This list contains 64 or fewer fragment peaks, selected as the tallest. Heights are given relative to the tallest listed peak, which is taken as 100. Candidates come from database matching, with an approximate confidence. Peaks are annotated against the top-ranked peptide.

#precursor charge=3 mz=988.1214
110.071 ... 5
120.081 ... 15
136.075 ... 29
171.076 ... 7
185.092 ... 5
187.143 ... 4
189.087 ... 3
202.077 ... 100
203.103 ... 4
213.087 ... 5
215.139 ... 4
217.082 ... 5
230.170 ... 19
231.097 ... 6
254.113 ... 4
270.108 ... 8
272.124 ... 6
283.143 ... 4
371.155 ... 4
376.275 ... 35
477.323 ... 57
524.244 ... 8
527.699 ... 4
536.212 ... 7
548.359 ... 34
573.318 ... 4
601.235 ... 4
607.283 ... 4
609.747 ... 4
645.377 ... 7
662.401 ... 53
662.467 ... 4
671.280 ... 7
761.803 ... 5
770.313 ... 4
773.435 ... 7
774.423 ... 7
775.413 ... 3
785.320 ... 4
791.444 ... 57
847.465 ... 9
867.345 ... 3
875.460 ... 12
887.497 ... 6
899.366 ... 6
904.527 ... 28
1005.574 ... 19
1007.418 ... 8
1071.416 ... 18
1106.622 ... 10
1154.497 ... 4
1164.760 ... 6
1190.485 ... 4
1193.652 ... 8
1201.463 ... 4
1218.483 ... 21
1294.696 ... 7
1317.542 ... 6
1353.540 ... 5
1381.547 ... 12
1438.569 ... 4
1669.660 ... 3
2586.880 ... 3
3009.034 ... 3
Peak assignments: 477.323 y2+ | 791.444 y5+ | 662.401 y4+ | 376.275 y1+ | 548.359 y3+ | 136.075 Imm-Y | 904.527 y6+ | 1218.483 b11+ | 1005.574 y7+ | 230.170 whole tag | 1071.416 b10+ | 120.081 Imm-F | 1381.547 b12+ | 1106.622 y8+ | 524.244 b5+ | 1193.652 y9+ | 1007.418 b10-CH4SO+ | 645.377 y4-NH3+ | 1294.696 y10+ | 774.423 y5-NH3+ | 773.435 y5-H2O+ | 671.280 b6+ | 536.212 b10++ | 231.097 int TE | 899.366 b8+ | 1317.542 b12-CH4SO+ | 887.497 y6-NH3+ | 213.087 int TE-H2O | 761.803 b14-NH3++ | 217.082 b2+ | 185.092 int TT-H2O | 110.071 Imm-H | 609.747 b11++ | 1190.485 a11+ | 1438.569 b13+ | 607.283 b6-CH4SO+ | 203.103 int TT | 187.143 int TL-CO | 1201.463 b11-NH3+ | 527.699 b10-NH3++ | 215.139 int TL | 785.320 b7+ | 601.235 b11-NH3++ | 770.313 b14++ | 189.087 a2+
Peptide: TDVAHM(+15.99)NNGDFYGTETSTTLENATK(+229.16) - 99%
Modifications: oxidation on M6 and a TMT 6/10/11-plex tag on K25 | Elemental formula: C121[13C]4H193N32[15N]O48S | Calculated mass: 2961.3501 Da | Share of listed intensity explained: 75% | Cleavages seen: 20 of 24

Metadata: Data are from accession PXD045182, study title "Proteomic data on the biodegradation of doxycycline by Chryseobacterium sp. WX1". The sample was prepared from Chryseobacterium sp. P567. Experimental condition: strain: WX1; material: cells; time: 24 h; medium: doxycycline degradation medium. The digesting enzyme was trypsin. Run on Orbitrap Exploris 480, fragmented with HCD.